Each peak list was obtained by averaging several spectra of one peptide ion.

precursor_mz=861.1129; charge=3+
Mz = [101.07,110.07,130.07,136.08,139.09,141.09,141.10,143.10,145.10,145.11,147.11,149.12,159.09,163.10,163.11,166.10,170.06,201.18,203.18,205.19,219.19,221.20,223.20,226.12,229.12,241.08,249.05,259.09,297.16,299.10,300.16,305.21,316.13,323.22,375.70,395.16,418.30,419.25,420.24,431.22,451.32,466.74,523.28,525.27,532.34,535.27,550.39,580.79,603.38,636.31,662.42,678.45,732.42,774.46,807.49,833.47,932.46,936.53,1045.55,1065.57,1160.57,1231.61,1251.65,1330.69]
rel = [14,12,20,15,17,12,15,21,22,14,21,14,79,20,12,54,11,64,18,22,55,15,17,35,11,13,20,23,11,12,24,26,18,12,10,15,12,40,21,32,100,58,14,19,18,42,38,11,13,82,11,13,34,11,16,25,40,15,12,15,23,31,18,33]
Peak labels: 451.32 is y(1) +K[iTRAQ8plex], 550.39 is y(2) +V, 678.45 is y(3) +Q, 807.49 is y(4) +E, 936.53 is y(5) +E, 1065.57 is y(6) +E, 1251.65 is y(7) +W, 420.24 is b(1) +[iTRAQ8plex]-D, 535.27 is b(2) +D, 636.31 is b(3) +T, 932.46 is b(6) +PQA, 1045.55 is b(7) +L, 1160.57 is b(8) +D, 1231.61 is b(9) +A, 1330.69 is b(10) +V, 297.16 is internal PQA, 300.16 is internal ALD, 525.27 is internal PQALD, 101.07 is imm(Q), 159.09 is imm(W), 305.21 is intact tag
Interpretation: [iTRAQ8plex]-DDTPQALDAVWEEEQVK[iTRAQ8plex]
Probability: 99%
Next best: none
Modifications: an iTRAQ 8-plex tag on the N-terminus and an iTRAQ 8-plex tag on K17; Molecular formula: C99[13C]14H177N27[15N]2O39; Monoisotopic mass: 2580.3169 Da; Share of listed intensity explained: 42%; Source protein: Nitrate reductase molybdenum cofactor assembly chaperone NarJ (narJ, P0AF26); Position in protein: 184-200; Protein's organism: Escherichia coli

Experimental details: Origin (species): Escherichia coli. Peptides were fragmented with HCD.